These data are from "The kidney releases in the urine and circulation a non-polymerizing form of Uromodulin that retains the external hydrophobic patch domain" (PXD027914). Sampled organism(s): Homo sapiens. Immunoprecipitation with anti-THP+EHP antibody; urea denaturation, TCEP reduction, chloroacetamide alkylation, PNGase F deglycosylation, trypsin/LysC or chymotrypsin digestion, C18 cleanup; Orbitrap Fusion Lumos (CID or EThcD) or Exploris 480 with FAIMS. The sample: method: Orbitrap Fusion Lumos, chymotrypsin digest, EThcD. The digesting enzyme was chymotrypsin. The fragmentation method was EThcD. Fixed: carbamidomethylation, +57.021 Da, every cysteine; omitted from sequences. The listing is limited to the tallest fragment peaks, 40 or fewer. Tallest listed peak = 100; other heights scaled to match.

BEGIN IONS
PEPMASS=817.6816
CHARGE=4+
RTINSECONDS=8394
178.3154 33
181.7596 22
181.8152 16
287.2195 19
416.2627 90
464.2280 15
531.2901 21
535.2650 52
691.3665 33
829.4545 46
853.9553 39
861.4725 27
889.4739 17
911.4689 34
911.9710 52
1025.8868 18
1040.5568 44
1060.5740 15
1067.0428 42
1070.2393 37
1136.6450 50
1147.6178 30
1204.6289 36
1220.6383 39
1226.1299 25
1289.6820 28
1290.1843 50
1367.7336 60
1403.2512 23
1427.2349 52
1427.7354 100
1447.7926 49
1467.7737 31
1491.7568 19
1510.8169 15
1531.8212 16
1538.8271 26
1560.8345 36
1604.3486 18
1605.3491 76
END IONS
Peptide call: RIEDANLIPPVPDDKFQDLVDAVRAEKGF [99%]
PTMs: none
Molecular formula: C146H231N39O46
Calculated mass: 3266.6935 Da
Backbone bonds with an ion: 14 of 28
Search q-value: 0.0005
Taxon: Homo sapiens
Residues the ladder does not order: R1-I2, A5-L7, I8-P10, V11-D13, K15-D21, A22-V23
Ions assigned:
287.2195: c2
416.2627: c3
464.2280: z4
531.2901: c4
535.2650: z5
691.3665: z6
829.4545: c7
853.9553: z15(2+)
861.4725: z8
911.4689: z16(2+)
911.9710: z16(2+) iso1
1040.5568: c28(3+)
1067.0428: z19(2+)
1136.6450: c10
1204.6289: c21(2+)
1220.6383: z22(2+)
1289.6820: c23(2+)
1290.1843: c23(2+) iso1
1367.7336: c24(2+)
1403.2512: c25(2+)
1427.2349: z26(2+)
1427.7354: z26(2+) iso1
1447.7926: c13
1467.7737: c26(2+)
1491.7568: z27(2+)
1531.8212: c27(2+)